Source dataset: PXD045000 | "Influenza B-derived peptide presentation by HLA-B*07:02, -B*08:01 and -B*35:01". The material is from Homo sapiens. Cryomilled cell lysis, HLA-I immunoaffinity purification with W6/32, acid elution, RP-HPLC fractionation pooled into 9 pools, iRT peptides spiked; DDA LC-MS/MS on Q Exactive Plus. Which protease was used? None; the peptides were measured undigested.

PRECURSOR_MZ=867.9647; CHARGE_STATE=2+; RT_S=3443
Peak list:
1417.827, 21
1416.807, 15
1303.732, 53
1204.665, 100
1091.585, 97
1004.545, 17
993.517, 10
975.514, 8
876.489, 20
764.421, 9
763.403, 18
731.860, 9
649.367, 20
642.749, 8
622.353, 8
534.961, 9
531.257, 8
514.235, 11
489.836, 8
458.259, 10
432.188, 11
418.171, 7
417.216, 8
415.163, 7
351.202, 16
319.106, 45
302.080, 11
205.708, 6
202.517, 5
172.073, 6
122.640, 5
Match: NGM[+15.9949]IVISQLNPYTLR
Estimated probability: 99%
Elemental formula: C76H127N21O23S | Monoisotopic mass: 1733.9134 Da | Mass error: +0.8 ppm | Protein match: Adhesion G protein-coupled receptor L2 (ADGRL2, O95490) | Residues: 283-297 | Order not shown by the fragments: N1-G2, P11-R15
Fragment annotation:
172.073 → b2
302.080 → b3-NH3
319.106 → b3
415.163 → b4-NH3
417.216 → int. GM[+15.9949]IV
432.188 → b4
514.235 → b5-NH3
531.257 → b5
649.367 → y5
763.403 → y6
876.489 → y7
1004.545 → y8
1091.585 → y9
1204.665 → y10
1303.732 → y11
1416.807 → y12